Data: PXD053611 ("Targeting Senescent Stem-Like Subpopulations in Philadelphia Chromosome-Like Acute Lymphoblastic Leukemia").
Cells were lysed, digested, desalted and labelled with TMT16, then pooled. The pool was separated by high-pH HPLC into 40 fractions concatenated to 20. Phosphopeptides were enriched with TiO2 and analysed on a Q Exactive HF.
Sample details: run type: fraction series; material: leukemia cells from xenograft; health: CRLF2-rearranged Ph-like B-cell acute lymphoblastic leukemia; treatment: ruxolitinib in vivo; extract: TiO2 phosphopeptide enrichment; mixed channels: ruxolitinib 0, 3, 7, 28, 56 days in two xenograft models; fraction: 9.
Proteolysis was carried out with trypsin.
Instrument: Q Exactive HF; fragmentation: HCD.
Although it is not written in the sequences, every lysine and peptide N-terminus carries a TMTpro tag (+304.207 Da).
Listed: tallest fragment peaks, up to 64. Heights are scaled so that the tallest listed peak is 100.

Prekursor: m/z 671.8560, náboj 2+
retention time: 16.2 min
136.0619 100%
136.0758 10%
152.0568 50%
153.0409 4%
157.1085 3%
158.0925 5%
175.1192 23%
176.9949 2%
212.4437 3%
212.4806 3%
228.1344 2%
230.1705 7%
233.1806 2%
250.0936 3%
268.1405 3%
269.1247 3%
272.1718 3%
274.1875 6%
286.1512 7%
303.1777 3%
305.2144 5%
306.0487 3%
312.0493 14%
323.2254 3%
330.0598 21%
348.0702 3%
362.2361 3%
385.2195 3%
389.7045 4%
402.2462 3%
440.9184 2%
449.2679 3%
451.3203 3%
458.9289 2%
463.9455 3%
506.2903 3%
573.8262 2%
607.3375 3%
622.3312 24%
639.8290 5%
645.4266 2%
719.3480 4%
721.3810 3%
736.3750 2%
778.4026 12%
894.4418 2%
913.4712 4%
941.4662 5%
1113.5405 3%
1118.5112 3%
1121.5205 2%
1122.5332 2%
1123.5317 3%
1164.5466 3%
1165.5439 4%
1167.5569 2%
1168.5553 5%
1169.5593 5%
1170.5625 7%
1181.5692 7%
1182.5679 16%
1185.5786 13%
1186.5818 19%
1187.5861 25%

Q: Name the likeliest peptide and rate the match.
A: GSGTNGYVQR
P(correct): 99%
Runners-up: none found

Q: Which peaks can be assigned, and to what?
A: y5 (622.3312) | y1 (175.1192) | b6 (778.4026) | Imm-Y (136.0758) | y2-NH3 (286.1512) | y1-NH3 (158.0925) | b7 (941.4662) | intact tag (305.2144) | a7 (913.4712) | y6-NH3 (719.3480) | y2 (303.1777) | b1 (362.2361) | b5 (721.3810) | y3-NH3 (385.2195) | y3 (402.2462) | b4 (607.3375) | b3 (506.2903) | y1-H2O (157.1085) | b2 (449.2679) | y6 (736.3750) | y8 (894.4418)

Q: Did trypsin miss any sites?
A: No, none.